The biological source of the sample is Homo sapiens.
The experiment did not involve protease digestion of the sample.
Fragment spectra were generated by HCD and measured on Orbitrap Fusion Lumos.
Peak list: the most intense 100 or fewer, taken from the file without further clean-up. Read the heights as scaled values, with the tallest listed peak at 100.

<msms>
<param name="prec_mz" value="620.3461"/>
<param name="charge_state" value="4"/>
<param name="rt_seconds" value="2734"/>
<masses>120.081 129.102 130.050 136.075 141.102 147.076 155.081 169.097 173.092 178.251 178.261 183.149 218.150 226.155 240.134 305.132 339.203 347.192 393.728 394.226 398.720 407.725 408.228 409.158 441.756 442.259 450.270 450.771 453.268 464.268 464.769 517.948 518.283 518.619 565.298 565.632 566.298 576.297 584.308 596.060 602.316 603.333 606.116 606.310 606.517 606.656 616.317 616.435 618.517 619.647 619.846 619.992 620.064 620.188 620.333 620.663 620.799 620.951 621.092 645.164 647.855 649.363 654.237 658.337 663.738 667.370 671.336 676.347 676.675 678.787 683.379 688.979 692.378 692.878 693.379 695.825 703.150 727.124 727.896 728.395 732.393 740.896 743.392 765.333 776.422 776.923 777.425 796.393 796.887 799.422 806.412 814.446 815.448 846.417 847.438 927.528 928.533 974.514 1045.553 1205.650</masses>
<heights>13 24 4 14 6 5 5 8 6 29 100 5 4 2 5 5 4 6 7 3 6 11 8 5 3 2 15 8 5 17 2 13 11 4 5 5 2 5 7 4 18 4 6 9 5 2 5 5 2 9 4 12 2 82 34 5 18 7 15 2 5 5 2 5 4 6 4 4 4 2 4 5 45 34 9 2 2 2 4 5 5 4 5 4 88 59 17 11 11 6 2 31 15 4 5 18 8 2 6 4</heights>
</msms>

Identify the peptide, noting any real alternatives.
1) KPKDPTFIPAPIQAKTSPVDEKA (99%)

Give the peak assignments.
218.150 [y2], 347.192 [y3], 658.337 [y6], 846.417 [y8], 974.514 [y9], 1045.553 [y10], 692.378 [y13++], 727.896 [y14++], 776.422 [y15++], 517.948 [y15+++], 226.155 [b2], 667.370 [b6], 814.446 [b7], 407.725 [b7++], 927.528 [b8], 464.268 [b8++], 683.379 [y13-H2O++], 649.363 [b6-H2O], 398.720 [b7-H2O++], 339.203 [PIQ internal], 120.081 [immonium F], 408.228 [b7++ M+1], 464.769 [b8++ M+1], 518.283 [y15+++ M+1], 518.619 [y15+++ M+2], 692.878 [y13++ M+1], 693.379 [y13++ M+2], 728.395 [y14++ M+1], 776.923 [y15++ M+1], 777.425 [y15++ M+2], 815.448 [b7 M+1], 928.533 [b8 M+1]